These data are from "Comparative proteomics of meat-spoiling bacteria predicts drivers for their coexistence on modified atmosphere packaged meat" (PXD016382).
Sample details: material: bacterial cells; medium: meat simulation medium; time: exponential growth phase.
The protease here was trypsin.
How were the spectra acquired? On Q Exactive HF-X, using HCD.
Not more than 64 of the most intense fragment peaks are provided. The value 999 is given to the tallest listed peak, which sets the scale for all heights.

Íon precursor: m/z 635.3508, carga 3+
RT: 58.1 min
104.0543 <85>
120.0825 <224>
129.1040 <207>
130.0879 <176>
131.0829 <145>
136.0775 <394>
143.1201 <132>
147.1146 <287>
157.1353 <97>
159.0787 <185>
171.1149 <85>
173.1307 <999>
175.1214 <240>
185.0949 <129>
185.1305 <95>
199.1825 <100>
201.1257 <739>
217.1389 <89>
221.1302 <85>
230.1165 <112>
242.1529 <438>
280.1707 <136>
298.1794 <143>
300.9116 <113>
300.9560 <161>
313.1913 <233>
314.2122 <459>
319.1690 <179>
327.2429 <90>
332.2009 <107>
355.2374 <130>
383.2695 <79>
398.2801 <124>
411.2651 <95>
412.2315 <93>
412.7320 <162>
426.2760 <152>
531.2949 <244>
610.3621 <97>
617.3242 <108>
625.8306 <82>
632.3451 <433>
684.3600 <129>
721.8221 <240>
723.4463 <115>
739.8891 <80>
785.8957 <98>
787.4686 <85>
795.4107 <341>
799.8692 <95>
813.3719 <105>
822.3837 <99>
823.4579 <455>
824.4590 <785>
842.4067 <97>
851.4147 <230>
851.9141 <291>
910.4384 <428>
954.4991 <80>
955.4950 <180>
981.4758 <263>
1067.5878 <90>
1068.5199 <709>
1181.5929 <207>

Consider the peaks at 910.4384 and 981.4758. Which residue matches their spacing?
gap=71.0374; residue=alanine (A); residue mass=71.0371

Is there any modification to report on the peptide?
No, nothing to report.

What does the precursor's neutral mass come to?
1903.031 Da, found by subtracting 1.00728 from the m/z and multiplying the difference by 3.

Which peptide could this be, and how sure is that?
AGIIAPSILSADYTNLER, 0.99

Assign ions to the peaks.
immonium Y (136.08), y1 (175.12), b3 (242.15), internal PSI-H2O (280.17), internal PSI (298.18), internal SIL (314.21), a4 (327.24), b4 (355.24), a5 (398.28), internal PSIL (411.27), b5 (426.28), y4 (531.29), b7 (610.36), y5 (632.35), b8 (723.45), y13++ (739.89), y6 (795.41), y7 (910.44), y8 (981.48), y10 (1181.59)

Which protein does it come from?
Ribulose-phosphate 3-epimerase (rpe, A0AB35FYR0, Leuconostoc gelidum), residues 2 to 19 (shared; other genes: 1).

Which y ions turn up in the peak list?
y1, y4, y5, y6, y7, y8, y10 and y13.

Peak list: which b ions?
b3, b4, b5, b7 and b8.

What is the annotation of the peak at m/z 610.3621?
The ion b7 gives the peak at m/z 610.3621; it corresponds to the first 7 residues (AGIIAPS), charge 1+.